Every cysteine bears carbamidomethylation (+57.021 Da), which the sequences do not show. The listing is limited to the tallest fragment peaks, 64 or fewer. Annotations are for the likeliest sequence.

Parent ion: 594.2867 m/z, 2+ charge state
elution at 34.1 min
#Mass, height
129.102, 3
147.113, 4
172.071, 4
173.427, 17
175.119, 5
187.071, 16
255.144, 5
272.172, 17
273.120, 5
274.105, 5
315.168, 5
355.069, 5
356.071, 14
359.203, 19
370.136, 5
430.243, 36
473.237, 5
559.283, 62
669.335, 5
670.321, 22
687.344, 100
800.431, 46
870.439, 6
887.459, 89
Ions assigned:
  687.344 y6
  887.459 y8
  559.283 y5
  800.431 y7
  430.243 y4
  670.321 y6-NH3
  359.203 y3
  272.172 y2
  187.071 int. GE
  870.439 y8-NH3
  274.105 int. GES
  255.144 y2-NH3
  175.119 y1
  669.335 y6-H2O
  370.136 b5-H2O
  172.071 b3
Ranked matches: {"GGGESLQEASPR": "high"}
Formula: C47H78N16O20 | Precursor mass error: +0.9 ppm | Backbone bonds with an ion: 9 of 11 | Source protein: Isoform 5 of RNA-binding protein 10 (RBM10, P98175-5) | Location: 21-32 | Organism: Homo sapiens | Precursor neutral mass: 1186.559 Da | Residues the ladder does not order: none

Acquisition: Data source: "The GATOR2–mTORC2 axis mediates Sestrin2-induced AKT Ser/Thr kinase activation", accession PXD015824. Organism of origin: Homo sapiens. The sample: strain: HepG2; material: cell lysate; extract: anti-Flag pull-down; time: 24 h after adenovirus. The sample was digested using trypsin. Instrument: Orbitrap Fusion; fragmentation: HCD.